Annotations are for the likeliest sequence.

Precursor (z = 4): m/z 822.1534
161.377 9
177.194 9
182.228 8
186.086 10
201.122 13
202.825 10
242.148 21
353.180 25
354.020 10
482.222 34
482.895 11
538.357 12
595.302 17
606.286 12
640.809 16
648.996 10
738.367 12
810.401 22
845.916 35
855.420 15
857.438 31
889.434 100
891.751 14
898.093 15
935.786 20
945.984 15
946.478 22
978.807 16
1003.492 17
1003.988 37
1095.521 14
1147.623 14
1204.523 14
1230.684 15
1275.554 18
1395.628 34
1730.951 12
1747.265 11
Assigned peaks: y13++ = 810.40 | y14++ +A = 845.92 | y15++ +S = 889.43 | y16++ +I = 945.98 | y17++ +D = 1003.49 | b3 +[-17.0265]-QLQ = 353.18 | b4 +E = 482.22 | b5 +L = 595.30 | b9 = 1095.52 | b11++ +NA = 640.81 | b12 +D = 1395.63 | y15-CH4SO++ = 857.44 | int NA = 186.09 | int IS = 201.12 | int LQ = 242.15 | y16++ 13C = 946.48 | y17++ 13C = 1003.99
Shortlist:
#1 [-17.0265]-QLQELEDKQNADISAM[+15.9949]QDTINKLENELR - fairly high, 90%
PTMs: cyclisation to pyroglutamate on the N-terminus and oxidation on M16 | Chemical formula: C136H225N39O53S | Mass error: +0.4 ppm | Bond coverage: 9 of 27 | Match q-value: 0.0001 | Stretches of unproven order: Q1-Q3, E6-Q9, N10-A11, M16-R28

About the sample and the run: Sample: Homo sapiens. Proteolysis was carried out with trypsin. The instrument in this experiment was Orbitrap Fusion Lumos; ions were fragmented by HCD.